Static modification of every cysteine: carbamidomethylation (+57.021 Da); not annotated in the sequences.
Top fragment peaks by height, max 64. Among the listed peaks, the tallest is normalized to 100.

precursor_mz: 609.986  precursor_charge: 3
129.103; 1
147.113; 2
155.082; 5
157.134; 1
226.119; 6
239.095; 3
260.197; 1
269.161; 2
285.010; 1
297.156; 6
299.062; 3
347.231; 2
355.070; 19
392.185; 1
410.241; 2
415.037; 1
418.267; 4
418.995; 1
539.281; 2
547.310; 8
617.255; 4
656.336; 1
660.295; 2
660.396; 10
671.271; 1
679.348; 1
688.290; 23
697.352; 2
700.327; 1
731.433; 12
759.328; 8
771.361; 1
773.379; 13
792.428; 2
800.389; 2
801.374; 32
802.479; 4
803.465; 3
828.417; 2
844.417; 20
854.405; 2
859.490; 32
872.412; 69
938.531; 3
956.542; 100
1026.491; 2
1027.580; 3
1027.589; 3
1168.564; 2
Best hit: TDRDEALAPGAAIEASLK (99%)
Calculated monoisotopic mass: 1826.9374 Da
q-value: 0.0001
Measured neutral mass: 1826.936 Da
Order not shown by the fragments: T1-E5
Fragment assignments: 147.113 (y1); 260.197 (y2); 347.231 (y3); 418.267 (y4); 547.310 (y5); 660.396 (y6); 731.433 (y7); 859.490 (y9); 956.542 (y10); 1027.580 (y11); 617.255 (b5); 688.290 (b6); 801.374 (b7); 872.412 (b8); 1026.491 (b10); 1168.564 (b12); 129.103 (y1-H2O); 938.531 (y10-H2O); 392.185 (b7-H2O 2+); 854.405 (b8-H2O); 660.295 (a6); 773.379 (a7); 844.417 (a8); 155.082 (internal PG); 226.119 (internal APG); 297.156 (internal APGA); 410.241 (internal PGAAI); 539.281 (internal PGAAIE)

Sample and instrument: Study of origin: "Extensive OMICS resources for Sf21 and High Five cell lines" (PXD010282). The study's record names Spodoptera frugiperda and Trichoplusia ni. The sample: strain: High Five; material: cells; extract: tryptic peptides, high pH reversed-phase prefractionated; method: MaxQuant Andromeda peak list, HCD FTMS. Proteolysis: trypsin. Peaks come from MaxQuant's processed lists, in which most multiply charged fragments are given as 1+.